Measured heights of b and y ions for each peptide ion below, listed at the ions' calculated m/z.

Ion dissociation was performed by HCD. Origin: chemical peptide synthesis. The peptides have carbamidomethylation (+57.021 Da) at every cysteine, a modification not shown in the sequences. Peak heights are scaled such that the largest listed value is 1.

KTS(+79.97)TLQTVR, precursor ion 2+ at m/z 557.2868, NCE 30
175.119 0.446 "y1", 230.150 0.392 "b2", 274.187 0.108 "y2", 375.235 0.257 "y3"
397.148 0.081 "b3", 493.239 0.027 "y8^2", 503.294 0.405 "y4", 611.280 0.027 "b5"
616.378 0.324 "y5", 717.425 1.000 "y6", 739.339 0.054 "b6", 840.386 0.054 "b7"
884.424 0.365 "y7", 939.455 0.054 "b8", 985.471 0.230 "y8"

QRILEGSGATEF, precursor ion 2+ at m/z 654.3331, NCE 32
166.086 0.600 "y1", 285.167 0.130 "b2", 392.719 0.070 "b7^2", 396.177 0.080 "y3"
398.251 0.070 "b3", 421.230 0.150 "b8^2", 456.749 0.060 "b9^2", 507.272 0.140 "b10^2"
511.335 0.280 "b4", 590.304 0.160 "y11^2", 640.378 0.460 "b5", 697.399 0.200 "b6"
784.431 0.360 "b7", 841.453 0.630 "b8", 912.490 1.000 "b9", 1013.537 0.460 "b10"
1142.580 0.260 "b11"

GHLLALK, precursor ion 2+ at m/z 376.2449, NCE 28
147.113 0.490 "y1", 195.088 1.000 "b2", 260.197 0.220 "y2", 308.172 0.400 "b3"
331.234 0.190 "y3", 347.734 0.350 "y6^2", 421.256 0.180 "b4", 444.318 0.280 "y4"
492.293 0.570 "b5", 557.402 0.720 "y5", 605.377 0.150 "b6"

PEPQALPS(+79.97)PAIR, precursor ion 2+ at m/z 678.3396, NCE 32
175.119 0.400 "y1", 227.103 0.440 "b2", 288.203 0.080 "y2", 360.676 0.140 "y6^2"
452.214 0.060 "b4", 456.293 0.770 "y4", 523.251 0.150 "b5", 565.292 1.000 "y10^2"
636.335 0.160 "b6", 720.344 0.850 "y6", 833.428 0.230 "y7", 904.465 0.540 "y8"
1129.577 0.330 "y10"

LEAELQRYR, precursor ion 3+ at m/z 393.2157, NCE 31
175.119 0.110 "y1", 243.134 0.070 "b2", 311.675 0.020 "y4^2", 314.171 0.010 "b3"
338.182 0.060 "y2", 368.217 0.200 "y5^2", 432.738 0.070 "y6^2", 468.257 1.000 "y7^2"
532.778 0.830 "y8^2", 622.342 0.010 "y4", 735.426 0.020 "y5"

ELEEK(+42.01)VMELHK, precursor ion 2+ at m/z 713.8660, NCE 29
147.113 0.260 "y1", 243.134 0.300 "b2", 284.172 0.440 "y2", 372.177 0.130 "b3"
397.256 0.280 "y3", 463.760 0.150 "y7^2", 501.219 0.040 "b4", 526.298 0.380 "y4"
528.281 0.140 "y8^2", 592.803 0.300 "y9^2", 649.345 0.150 "y10^2", 657.339 1.000 "y5"
671.325 0.110 "b5", 756.407 0.940 "y6", 770.393 0.080 "b6", 901.434 0.040 "b7"
926.513 0.540 "y7", 1030.476 0.040 "b8", 1055.555 0.510 "y8", 1143.560 0.030 "b9"
1184.598 0.490 "y9", 1280.619 0.050 "b10"

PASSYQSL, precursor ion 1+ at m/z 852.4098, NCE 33
132.102 0.101 "y1", 169.097 0.652 "b2", 256.129 1.000 "b3", 343.161 0.697 "b4"
347.193 0.202 "y3", 506.225 0.472 "b5", 510.256 0.101 "y4", 634.283 0.618 "b6"
684.320 0.056 "y6", 721.315 0.225 "b7"

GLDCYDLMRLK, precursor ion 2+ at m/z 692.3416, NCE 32
147.113 0.150 "y1", 171.113 0.500 "b2", 260.197 0.110 "y2", 286.140 0.330 "b3"
330.715 0.010 "y5^2", 388.228 0.020 "y6^2", 416.298 0.280 "y3", 446.170 0.090 "b4"
469.760 0.060 "y7^2", 547.338 0.390 "y4", 549.775 0.550 "y8^2", 562.747 0.020 "b9^2"
607.289 0.650 "y9^2", 609.234 0.040 "b5", 660.423 0.690 "y5", 663.831 0.140 "y10^2"
724.261 0.050 "b6", 775.449 1.000 "y6", 837.345 0.020 "b7", 938.513 0.880 "y7"
1098.543 0.490 "y8", 1124.486 0.110 "b9", 1213.570 0.650 "y9", 1237.570 0.050 "b10"

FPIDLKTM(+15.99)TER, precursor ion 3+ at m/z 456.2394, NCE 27
175.119 0.056 "y1", 245.128 0.139 "b2", 391.197 0.139 "y6^2", 405.209 0.056 "y3"
447.739 0.500 "y7^2", 505.253 0.917 "y8^2", 552.245 0.056 "y4", 561.795 1.000 "y9^2"
610.321 0.666 "y10^2", 653.292 0.250 "y5", 781.387 0.083 "y6", 894.471 0.028 "y7"
1009.498 0.056 "y8"

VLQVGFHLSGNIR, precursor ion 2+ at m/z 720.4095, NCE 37
175.119 0.290 "y1", 213.160 0.260 "b2", 288.203 0.060 "y2", 341.218 0.310 "b3"
398.725 0.210 "y7^2", 459.267 0.080 "y4", 472.259 0.050 "y8^2", 497.308 0.040 "b5"
500.770 0.070 "y9^2", 546.299 0.440 "y5", 550.304 0.100 "y10^2", 659.383 0.430 "y6"
670.875 0.030 "y12^2", 796.442 0.440 "y7", 943.511 0.220 "y8", 1000.532 1.000 "y9"
1099.601 0.490 "y10", 1227.659 0.210 "y11"

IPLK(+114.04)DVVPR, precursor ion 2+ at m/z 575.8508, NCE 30
175.119 0.020 "y1", 211.144 0.070 "b2", 272.172 0.100 "y2", 324.228 0.010 "b3"
371.240 0.030 "y3", 414.240 0.020 "y6^2", 470.309 0.060 "y4", 470.782 0.060 "y7^2"
519.309 1.000 "y8^2", 566.366 0.020 "b4", 585.336 0.100 "y5", 681.393 0.020 "b5"
780.461 0.010 "b6", 827.473 0.120 "y6", 879.530 0.030 "b7", 940.557 0.120 "y7"
1037.610 0.090 "y8"

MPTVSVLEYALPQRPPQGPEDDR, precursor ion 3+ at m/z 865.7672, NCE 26
175.119 0.074 "y1", 229.101 0.064 "b2", 290.146 0.170 "y2", 330.148 0.138 "b3"
429.217 0.128 "b4", 516.249 0.074 "b5", 615.317 0.053 "b6", 696.337 0.575 "y12^2"
752.879 0.138 "y13^2", 788.397 0.266 "y14^2", 869.929 0.351 "y15^2", 934.450 0.500 "y16^2"
990.992 0.840 "y17^2", 1010.454 0.064 "y9", 1040.526 0.277 "y18^2", 1084.043 1.000 "y19^2"
1091.544 0.043 "b10", 1133.577 0.298 "y20^2", 1184.101 0.394 "y21^2", 1232.627 0.223 "y22^2"

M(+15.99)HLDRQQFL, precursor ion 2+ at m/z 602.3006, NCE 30
132.102 0.040 "y1", 257.110 0.090 "b4^2", 279.170 0.170 "y2", 285.102 0.450 "b2"
398.186 0.150 "b3", 399.190 0.110 "b6^2", 407.229 0.020 "y3", 463.219 1.000 "b7^2"
513.213 0.060 "b4", 528.783 0.290 "y8^2", 535.287 0.010 "y4", 536.753 0.520 "b8^2"
669.314 0.040 "b5", 691.389 0.130 "y5", 797.372 0.090 "b6", 806.416 0.490 "y6"
919.500 0.920 "y7", 925.431 0.240 "b7", 1056.558 0.120 "y8", 1072.499 0.020 "b8"